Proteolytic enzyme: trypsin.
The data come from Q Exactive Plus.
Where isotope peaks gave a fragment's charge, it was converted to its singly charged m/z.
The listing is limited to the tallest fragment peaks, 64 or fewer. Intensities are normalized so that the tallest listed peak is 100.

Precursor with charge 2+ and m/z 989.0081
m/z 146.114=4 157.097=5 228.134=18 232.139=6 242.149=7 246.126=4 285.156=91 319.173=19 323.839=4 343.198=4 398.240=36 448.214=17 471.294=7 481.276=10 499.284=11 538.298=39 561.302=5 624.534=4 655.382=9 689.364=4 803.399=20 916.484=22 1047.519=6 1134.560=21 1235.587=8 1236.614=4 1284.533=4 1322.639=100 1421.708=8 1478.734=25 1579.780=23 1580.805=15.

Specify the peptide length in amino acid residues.
19 residues long.

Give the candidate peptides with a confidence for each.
{"[Carbamyl]-LAGLTGVSTSMINQIESGR": "90%"}

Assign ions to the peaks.
157.097 -> b1+, 228.134 -> b2+, 232.139 -> y2+, 242.149 -> int QI, 285.156 -> b3+, 319.173 -> y3+, 343.198 -> int AGLT, 398.240 -> b4+, 448.214 -> y4+, 471.294 -> a5+, 481.276 -> b5-H2O+, 499.284 -> b5+, 538.298 -> b6-H2O+, 561.302 -> y5+, 655.382 -> b7+, 689.364 -> y6+, 803.399 -> y7+, 916.484 -> y8+, 1047.519 -> y9+, 1134.560 -> y10+, 1235.587 -> y11+, 1322.639 -> y12+, 1421.708 -> y13+, 1478.734 -> y14+, 1579.780 -> y15+